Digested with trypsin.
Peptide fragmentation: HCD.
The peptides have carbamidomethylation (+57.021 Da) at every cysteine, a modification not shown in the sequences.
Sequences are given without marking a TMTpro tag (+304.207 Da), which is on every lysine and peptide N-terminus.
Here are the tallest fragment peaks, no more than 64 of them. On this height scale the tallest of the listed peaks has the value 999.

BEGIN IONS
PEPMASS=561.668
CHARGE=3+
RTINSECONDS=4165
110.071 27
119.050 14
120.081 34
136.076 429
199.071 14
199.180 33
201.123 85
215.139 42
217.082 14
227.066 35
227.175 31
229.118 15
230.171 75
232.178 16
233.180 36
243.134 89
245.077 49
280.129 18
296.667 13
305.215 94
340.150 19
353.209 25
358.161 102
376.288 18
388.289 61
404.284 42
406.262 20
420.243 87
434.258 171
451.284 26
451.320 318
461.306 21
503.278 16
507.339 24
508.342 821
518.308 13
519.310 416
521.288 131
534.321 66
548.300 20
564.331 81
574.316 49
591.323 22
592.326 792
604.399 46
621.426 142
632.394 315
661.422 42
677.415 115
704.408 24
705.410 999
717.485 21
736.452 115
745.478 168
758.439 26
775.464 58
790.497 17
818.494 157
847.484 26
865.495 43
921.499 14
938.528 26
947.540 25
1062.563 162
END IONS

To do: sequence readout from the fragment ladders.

Neutral mass 1681.982 Da (precursor m/z 561.668, 3+).

y series | from C-terminus | start H2O + H+ (19.018):
y1 451.320: +432.302 = K(+304.21)
y2 508.342: +57.022 = G
y3 621.426: +113.084 = L/I
y4 736.452: +115.026 = D
y5 865.495: +129.043 = E
Interval from the last y ion to the full peptide (MH+): 817.49 = a gap, not read here

The b series is read from the N-terminus and starts from a proton (1.007):
b1 420.243: +419.236 = D with the terminal +304.21
b2 521.288: +101.045 = T
b3 592.326: +71.038 = A
b4 705.410: +113.084 = L/I
b5 818.494: +113.084 = L/I
b6 947.540: +129.046 = E
b7 1062.563: +115.023 = D
Step from the final b ion to the whole peptide (MH+ - H2O): 602.42 = a gap, not read here

Peptide matched to the spectrum: DTALLEDLGK, computed mass 1681.975 Da. These steps cannot tell L from I.

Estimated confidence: almost certain, 99%
Fragment ions:
199.180: int LL-CO
201.123: int DL-CO
215.139: int LE-CO
217.082: int ED-CO
227.066: int ED-H2O
227.175: int LL
229.118: int DL
243.134: int LE
245.077: int ED
305.215: tag ion
340.150: int LED-H2O
358.161: int LED
420.243: b1
451.320: y1
503.278: b2-H2O
508.342: y2
521.288: b2
564.331: a3
574.316: b3-H2O
592.326: b3
604.399: y3-NH3
621.426: y3
677.415: a4
705.410: b4
736.452: y4
790.497: a5
818.494: b5
847.484: y5-H2O
865.495: y5
947.540: b6
1062.563: b7